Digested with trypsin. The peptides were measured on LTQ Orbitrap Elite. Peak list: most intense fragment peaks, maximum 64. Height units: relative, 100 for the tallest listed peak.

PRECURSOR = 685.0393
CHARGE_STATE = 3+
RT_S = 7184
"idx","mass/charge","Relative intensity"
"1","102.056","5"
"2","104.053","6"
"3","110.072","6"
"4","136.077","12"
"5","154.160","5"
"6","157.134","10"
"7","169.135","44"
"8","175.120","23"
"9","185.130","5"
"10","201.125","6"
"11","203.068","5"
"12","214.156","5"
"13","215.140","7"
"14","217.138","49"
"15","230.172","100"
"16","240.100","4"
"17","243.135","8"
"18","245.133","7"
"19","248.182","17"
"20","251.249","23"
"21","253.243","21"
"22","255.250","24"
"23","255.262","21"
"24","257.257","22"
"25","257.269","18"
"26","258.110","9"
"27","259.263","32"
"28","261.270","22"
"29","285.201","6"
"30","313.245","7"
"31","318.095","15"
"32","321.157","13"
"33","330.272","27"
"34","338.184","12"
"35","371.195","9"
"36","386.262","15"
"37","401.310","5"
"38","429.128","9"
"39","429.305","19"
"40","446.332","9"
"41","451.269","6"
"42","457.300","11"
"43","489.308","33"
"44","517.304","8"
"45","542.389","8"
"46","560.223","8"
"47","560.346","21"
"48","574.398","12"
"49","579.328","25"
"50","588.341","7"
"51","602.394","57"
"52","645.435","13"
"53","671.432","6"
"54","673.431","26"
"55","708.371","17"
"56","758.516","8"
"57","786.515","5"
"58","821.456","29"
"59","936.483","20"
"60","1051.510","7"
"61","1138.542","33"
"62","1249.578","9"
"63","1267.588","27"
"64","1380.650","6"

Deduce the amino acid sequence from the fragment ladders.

Precursor at m/z 685.0393 and 3+, hence neutral mass 2052.096 Da.

y series from the C-terminal end, starting value H2O + H+ (19.018):
y1 175.120: +156.102 = R
y2 338.184: +163.064 = Y
y3 451.269: +113.085 = L/I
y4 579.328: +128.059 = Q
y5 708.371: +129.043 = E
y6 821.456: +113.085 = L/I
y7 936.483: +115.027 = D
y8 1051.510: +115.027 = D
y9 1138.542: +87.032 = S
y10 1267.588: +129.046 = E
Gap between the last y ion and the whole peptide (MH+): 785.52 = an unread stretch

b ions: N-terminus first, starting mass one proton (1.007):
b2 245.133: +244.126 = a gap that could be F + P, or L/I + M
b3 602.394: +357.261 = K(+229.16)
b4 673.431: +71.037 = A
b5 786.515: +113.084 = L/I

Combined: [244.126]K[TMT6plex]ALESDDLEQLYR. These steps give only the mass of each gap. Each L may be isoleucine.

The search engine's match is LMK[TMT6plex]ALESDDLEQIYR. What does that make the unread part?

The gap of 244.126 is LM, calculated 244.125.
Total: 2052.076 Da calculated, 2052.096 Da from the precursor.

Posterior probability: 99%
Identified fragments:
mz,ion
102.056,imm. E
104.053,imm. M
136.077,imm. Y
175.120,y1
217.138,a2
230.172,whole tag
245.133,b2
318.095,internal-SDD
321.157,y2-NH3
338.184,y2
371.195,internal-LEQ
451.269,y3
542.389,internal-K[TMT6plex]AL
560.346,internal-MK[TMT6plex]A
574.398,a3
579.328,y4
602.394,b3
645.435,a4
671.432,internal-K[TMT6plex]ALE
673.431,b4
708.371,y5
758.516,a5
786.515,b5
821.456,y6
936.483,y7
1051.510,y8
1138.542,y9
1249.578,y10-H2O
1267.588,y10